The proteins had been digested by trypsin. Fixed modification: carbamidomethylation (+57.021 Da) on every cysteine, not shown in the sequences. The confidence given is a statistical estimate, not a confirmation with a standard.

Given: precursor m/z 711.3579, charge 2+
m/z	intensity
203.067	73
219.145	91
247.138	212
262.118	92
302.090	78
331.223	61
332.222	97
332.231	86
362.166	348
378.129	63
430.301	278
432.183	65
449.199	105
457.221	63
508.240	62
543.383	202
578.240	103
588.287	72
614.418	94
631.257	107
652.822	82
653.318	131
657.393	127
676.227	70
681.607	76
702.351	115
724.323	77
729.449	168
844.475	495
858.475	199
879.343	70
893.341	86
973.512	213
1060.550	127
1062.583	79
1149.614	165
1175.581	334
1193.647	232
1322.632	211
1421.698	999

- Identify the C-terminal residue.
  K (lysine).

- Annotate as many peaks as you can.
  y4 430.301
y5 543.383
y6 614.418
y7 729.449
y8 844.475
y9 973.512
y10 1060.550
y11 1175.581
y11(2+) 588.287
y12 1322.632
b2 247.138
b3 362.166
b4 449.199
b5 578.240
b8 879.343
y12-H2O(2+) 652.822
y12-NH3(2+) 653.318
a2 219.145
p-H2O(2+) 702.351
p 1421.698

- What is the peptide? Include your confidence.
  VFDSEDDAIVAIK
Confidence: 0.99

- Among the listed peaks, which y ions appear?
  y4, y5, y6, y7, y8, y9, y10, y11 and y12.

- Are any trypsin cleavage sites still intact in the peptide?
  None present.

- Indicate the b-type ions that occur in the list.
  b2, b3, b4, b5 and b8.

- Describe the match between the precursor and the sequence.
  -5.2 ppm, based on a calculated m/z of 711.3616.